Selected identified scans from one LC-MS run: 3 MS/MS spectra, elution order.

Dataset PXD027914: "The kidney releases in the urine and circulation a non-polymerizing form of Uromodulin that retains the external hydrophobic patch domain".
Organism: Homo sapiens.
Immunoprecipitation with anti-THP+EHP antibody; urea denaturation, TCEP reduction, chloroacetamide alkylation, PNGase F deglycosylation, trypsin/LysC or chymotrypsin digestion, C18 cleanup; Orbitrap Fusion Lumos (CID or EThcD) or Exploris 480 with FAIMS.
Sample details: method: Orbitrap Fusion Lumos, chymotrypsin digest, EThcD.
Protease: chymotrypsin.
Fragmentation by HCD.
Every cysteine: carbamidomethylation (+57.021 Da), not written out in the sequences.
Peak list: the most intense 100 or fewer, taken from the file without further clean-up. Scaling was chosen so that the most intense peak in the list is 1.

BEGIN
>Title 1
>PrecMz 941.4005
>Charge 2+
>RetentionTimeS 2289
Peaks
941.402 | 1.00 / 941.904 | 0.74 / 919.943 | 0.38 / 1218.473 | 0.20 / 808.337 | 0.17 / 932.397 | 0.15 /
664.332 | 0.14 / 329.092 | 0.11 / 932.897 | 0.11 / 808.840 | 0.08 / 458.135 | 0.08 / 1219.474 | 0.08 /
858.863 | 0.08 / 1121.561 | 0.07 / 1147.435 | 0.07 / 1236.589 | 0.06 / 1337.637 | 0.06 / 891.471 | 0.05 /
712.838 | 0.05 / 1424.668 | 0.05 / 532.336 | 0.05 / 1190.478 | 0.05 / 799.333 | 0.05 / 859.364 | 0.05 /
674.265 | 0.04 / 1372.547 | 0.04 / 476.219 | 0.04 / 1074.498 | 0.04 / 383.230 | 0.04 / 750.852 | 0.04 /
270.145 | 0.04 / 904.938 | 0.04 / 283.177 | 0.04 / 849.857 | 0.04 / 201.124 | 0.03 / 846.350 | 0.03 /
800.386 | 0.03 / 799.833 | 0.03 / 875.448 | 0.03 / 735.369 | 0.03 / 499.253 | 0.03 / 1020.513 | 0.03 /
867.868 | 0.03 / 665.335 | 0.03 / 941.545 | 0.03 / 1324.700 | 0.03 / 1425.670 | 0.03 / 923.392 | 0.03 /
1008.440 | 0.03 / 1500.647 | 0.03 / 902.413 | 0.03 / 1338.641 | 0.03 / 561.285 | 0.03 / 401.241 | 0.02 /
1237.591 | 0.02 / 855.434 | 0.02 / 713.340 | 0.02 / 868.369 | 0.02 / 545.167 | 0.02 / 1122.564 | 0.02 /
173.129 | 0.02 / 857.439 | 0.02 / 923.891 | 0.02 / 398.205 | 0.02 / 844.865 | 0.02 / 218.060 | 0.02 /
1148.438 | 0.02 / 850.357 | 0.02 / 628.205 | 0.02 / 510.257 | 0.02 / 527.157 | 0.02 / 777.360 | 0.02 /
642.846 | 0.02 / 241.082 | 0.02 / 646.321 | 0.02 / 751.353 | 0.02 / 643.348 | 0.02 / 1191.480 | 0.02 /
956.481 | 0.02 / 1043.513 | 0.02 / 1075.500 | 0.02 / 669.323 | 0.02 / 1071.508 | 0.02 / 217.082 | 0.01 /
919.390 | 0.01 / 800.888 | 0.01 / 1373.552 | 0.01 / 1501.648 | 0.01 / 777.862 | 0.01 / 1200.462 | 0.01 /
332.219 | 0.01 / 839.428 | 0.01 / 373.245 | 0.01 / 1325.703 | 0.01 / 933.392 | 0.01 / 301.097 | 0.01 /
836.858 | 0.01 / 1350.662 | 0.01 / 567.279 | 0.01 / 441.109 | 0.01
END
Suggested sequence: CGQ(-17.03)ESTDTERAPGKDTF
Est. probability: 90%
Fragment annotation: 217.08 is internal ES | 218.06 is b2+ | 241.08 is internal Q(-17.03)E | 283.18 is internal PGK | 301.10 is a3+ | 329.09 is b3+ | 398.21 is internal PGKD | 441.11 is b4-NH3+ | 458.14 is b4+ | 499.25 is internal PGKDT | 510.26 is y4+ | 527.16 is b5-H2O+ | 545.17 is b5+ | 561.29 is y10++ | 567.28 is y5+ | 628.21 is b6-H2O+ | 646.32 is y6-H2O+ | 664.33 is y6+ | 665.34 is y6+ isotope | 669.32 is y12++ | 712.84 is y13++ | 713.34 is y13++ isotope | 735.37 is y7+ | 777.36 is y14++ | 777.86 is y14++ isotope | 799.33 is b15-H2O++ | 799.83 is b15-H2O++ isotope | 808.34 is b15++ | 808.84 is b15++ isotope | 849.86 is b16-H2O++ | 850.36 is b16-H2O++ isotope | 858.86 is b16++ | 859.36 is b16++ isotope | 891.47 is y8+ | 932.40 is p-H2O++ | 932.90 is p-H2O++ isotope | 933.39 is p-H2O++ 2nd isotope | 941.40 is p++ | 941.90 is p++ isotope | 1020.51 is y9+ | 1121.56 is y10+ | 1122.56 is y10+ isotope | 1147.44 is b10+ | 1148.44 is b10+ isotope | 1190.48 is a11+ | 1191.48 is a11+ isotope | 1200.46 is b11-H2O+ | 1218.47 is b11+ | 1219.47 is b11+ isotope | 1236.59 is y11+ | 1237.59 is y11+ isotope | 1337.64 is y12+ | 1338.64 is y12+ isotope | 1372.55 is b13+ | 1373.55 is b13+ isotope | 1424.67 is y13+ | 1425.67 is y13+ isotope | 1500.65 is b14+ | 1501.65 is b14+ isotope

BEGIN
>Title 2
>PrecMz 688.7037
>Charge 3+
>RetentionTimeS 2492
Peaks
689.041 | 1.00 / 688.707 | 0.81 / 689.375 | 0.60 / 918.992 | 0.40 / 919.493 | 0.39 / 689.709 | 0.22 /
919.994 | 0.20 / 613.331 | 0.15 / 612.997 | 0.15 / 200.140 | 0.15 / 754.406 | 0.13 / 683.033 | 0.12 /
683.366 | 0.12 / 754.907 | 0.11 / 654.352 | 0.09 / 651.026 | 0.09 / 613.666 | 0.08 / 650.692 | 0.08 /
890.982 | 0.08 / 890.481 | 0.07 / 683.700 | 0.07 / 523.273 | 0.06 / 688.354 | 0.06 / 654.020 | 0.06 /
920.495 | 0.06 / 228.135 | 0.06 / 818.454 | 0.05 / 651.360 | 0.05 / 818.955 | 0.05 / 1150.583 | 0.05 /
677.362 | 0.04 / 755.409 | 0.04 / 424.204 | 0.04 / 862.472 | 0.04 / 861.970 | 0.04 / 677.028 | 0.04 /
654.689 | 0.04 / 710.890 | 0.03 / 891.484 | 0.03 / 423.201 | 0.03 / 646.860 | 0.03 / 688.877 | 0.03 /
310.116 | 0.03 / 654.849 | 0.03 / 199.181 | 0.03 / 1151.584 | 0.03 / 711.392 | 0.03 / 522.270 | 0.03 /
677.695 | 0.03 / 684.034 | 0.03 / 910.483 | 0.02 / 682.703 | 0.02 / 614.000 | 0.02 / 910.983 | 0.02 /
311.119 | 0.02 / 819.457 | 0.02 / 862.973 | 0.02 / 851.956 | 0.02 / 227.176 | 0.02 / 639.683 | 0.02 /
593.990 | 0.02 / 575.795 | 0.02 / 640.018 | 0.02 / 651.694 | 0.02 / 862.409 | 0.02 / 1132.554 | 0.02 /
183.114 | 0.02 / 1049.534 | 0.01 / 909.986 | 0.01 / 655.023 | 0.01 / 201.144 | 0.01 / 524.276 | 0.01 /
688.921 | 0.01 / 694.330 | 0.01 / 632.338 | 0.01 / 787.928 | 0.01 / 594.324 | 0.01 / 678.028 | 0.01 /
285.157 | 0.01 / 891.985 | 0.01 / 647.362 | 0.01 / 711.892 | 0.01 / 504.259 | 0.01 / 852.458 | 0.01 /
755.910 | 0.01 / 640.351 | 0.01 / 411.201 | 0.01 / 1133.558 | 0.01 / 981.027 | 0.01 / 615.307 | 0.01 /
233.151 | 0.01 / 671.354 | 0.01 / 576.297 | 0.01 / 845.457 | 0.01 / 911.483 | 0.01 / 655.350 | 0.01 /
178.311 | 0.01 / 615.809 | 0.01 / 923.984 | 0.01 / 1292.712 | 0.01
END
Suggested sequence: NLGGSKSISISVARGGGRGSGF
Est. probability: 99%
Fragment annotation: 200.14 is a2+ | 201.14 is a2+ isotope | 228.14 is b2+ | 285.16 is b3+ | 411.20 is b5-H2O+ | 593.99 is y19+++ | 594.32 is y19+++ isotope | 613.00 is y20+++ | 613.33 is y20+++ isotope | 613.67 is y20+++ 2nd isotope | 614.00 is y20+++ 3rd isotope | 650.69 is y21+++ | 651.03 is y21+++ isotope | 651.36 is y21+++ 2nd isotope | 651.69 is y21+++ 3rd isotope | 654.35 is y14++ | 654.85 is y14++ isotope | 655.35 is y14++ 2nd isotope | 682.70 is p-H2O+++ | 683.03 is p-NH3+++ | 683.37 is p-NH3+++ isotope | 683.70 is p-NH3+++ 2nd isotope | 684.03 is p-NH3+++ 3rd isotope | 688.71 is p+++ | 689.04 is p+++ isotope | 689.38 is p+++ 2nd isotope | 689.71 is p+++ 3rd isotope | 694.33 is y8+ | 710.89 is y15++ | 711.39 is y15++ isotope | 711.89 is y15++ 2nd isotope | 754.41 is y16++ | 754.91 is y16++ isotope | 755.41 is y16++ 2nd isotope | 755.91 is y16++ 3rd isotope | 818.45 is y17++ | 818.96 is y17++ isotope | 819.46 is y17++ 2nd isotope | 861.97 is y18++ | 862.47 is y18++ isotope | 862.97 is y18++ 2nd isotope | 890.48 is y19++ | 890.98 is y19++ isotope | 891.48 is y19++ 2nd isotope | 891.99 is y19++ 3rd isotope | 909.99 is y20-H2O++ | 910.48 is y20-NH3++ | 910.98 is y20-NH3++ isotope | 911.48 is y20-NH3++ 2nd isotope | 918.99 is y20++ | 919.49 is y20++ isotope | 919.99 is y20++ 2nd isotope | 920.50 is y20++ 3rd isotope

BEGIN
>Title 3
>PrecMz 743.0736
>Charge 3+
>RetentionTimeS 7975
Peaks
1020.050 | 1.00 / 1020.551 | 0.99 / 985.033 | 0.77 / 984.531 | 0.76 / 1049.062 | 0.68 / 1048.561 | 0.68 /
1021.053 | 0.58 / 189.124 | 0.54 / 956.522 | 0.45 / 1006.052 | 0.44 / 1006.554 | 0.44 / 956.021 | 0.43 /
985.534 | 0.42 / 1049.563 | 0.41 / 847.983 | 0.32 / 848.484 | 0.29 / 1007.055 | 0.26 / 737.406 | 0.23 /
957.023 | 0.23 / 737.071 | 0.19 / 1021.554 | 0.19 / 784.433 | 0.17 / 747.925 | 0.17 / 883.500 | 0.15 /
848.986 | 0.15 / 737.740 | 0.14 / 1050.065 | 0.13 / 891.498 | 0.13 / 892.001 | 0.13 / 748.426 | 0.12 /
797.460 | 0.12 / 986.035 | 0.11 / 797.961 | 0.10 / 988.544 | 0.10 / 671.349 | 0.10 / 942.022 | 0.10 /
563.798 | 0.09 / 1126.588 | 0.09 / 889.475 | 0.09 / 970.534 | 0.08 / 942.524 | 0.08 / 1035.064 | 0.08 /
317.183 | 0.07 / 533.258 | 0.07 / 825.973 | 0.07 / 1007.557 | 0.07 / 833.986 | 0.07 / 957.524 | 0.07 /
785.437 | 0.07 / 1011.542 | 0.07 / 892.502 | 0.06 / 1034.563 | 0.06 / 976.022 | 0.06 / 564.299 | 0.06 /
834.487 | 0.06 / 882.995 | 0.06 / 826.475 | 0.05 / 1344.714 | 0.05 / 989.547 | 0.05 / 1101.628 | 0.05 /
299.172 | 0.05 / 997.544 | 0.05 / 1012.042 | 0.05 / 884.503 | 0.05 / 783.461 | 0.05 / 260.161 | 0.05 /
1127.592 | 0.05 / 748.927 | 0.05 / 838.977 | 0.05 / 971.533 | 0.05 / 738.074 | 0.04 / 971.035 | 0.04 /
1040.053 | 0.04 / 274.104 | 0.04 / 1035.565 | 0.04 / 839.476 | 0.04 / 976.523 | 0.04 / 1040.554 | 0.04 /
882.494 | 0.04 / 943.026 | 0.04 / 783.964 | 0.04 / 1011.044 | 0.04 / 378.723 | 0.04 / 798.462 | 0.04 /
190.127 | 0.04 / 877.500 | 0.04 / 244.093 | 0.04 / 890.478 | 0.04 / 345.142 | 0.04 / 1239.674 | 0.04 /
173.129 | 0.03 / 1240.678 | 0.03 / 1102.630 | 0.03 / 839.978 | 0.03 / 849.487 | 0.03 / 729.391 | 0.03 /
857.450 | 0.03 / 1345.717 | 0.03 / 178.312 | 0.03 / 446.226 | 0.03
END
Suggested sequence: LARN(+0.98)NTIVNELVRVTSEGAGL
Est. probability: 90%
Alternative assignments: LARNN(+0.98)TIVNELVRVTSEGAGL 5%
Fragment annotation, taking the likeliest candidate: 189.12 is y2+ | 190.13 is y2+ isotope | 244.09 is internal NE | 260.16 is y3+ | 274.10 is internal SEG | 299.17 is y4-H2O+ | 317.18 is y4+ | 345.14 is internal SEGA | 446.23 is y5+ | 533.26 is y6+ | 563.80 is b10++ | 564.30 is b10++ isotope | 671.35 is b6+ | 737.07 is p-H2O+++ | 737.41 is p-H2O+++ isotope | 737.74 is p-H2O+++ 2nd isotope | 738.07 is p-H2O+++ 3rd isotope | 747.93 is b13++ | 748.43 is b13++ isotope | 748.93 is b13++ 2nd isotope | 784.43 is b7+ | 785.44 is b7+ isotope | 797.46 is b14++ | 797.96 is b14++ isotope | 798.46 is b14++ 2nd isotope | 838.98 is b15-H2O++ | 839.48 is b15-H2O++ isotope | 839.98 is b15-H2O++ 2nd isotope | 847.98 is b15++ | 848.48 is b15++ isotope | 848.99 is b15++ 2nd isotope | 849.49 is b15++ 3rd isotope | 882.49 is b16-H2O++ | 883.00 is b16-H2O++ isotope | 883.50 is b8+ | 884.50 is b8+ isotope | 889.48 is y9+ | 890.48 is y9+ isotope | 891.50 is b16++ | 892.00 is b16++ isotope | 892.50 is b16++ 2nd isotope | 956.02 is b17++ | 956.52 is b17++ isotope | 957.02 is b17++ 2nd isotope | 957.52 is b17++ 3rd isotope | 970.53 is y10-H2O+ | 971.53 is y10-H2O+ isotope | 976.02 is b18-NH3++ | 976.52 is b18-NH3++ isotope | 984.53 is b18++ | 985.03 is b18++ isotope | 985.53 is b18++ 2nd isotope | 986.04 is b18++ 3rd isotope | 988.54 is y10+ | 989.55 is y10+ isotope | 997.54 is b9+ | 1011.04 is b19-H2O++ | 1011.54 is b19-NH3++ | 1012.04 is b19-NH3++ isotope | 1020.05 is b19++ | 1020.55 is b19++ isotope | 1021.05 is b19++ 2nd isotope | 1021.55 is b19++ 3rd isotope | 1040.05 is b20-NH3++ | 1040.55 is b20-NH3++ isotope | 1048.56 is b20++ | 1049.06 is b20++ isotope | 1049.56 is b20++ 2nd isotope | 1050.07 is b20++ 3rd isotope | 1101.63 is y11+ | 1102.63 is y11+ isotope | 1126.59 is b10+ | 1127.59 is b10+ isotope | 1239.67 is b11+ | 1240.68 is b11+ isotope | 1344.71 is y13+ | 1345.72 is y13+ isotope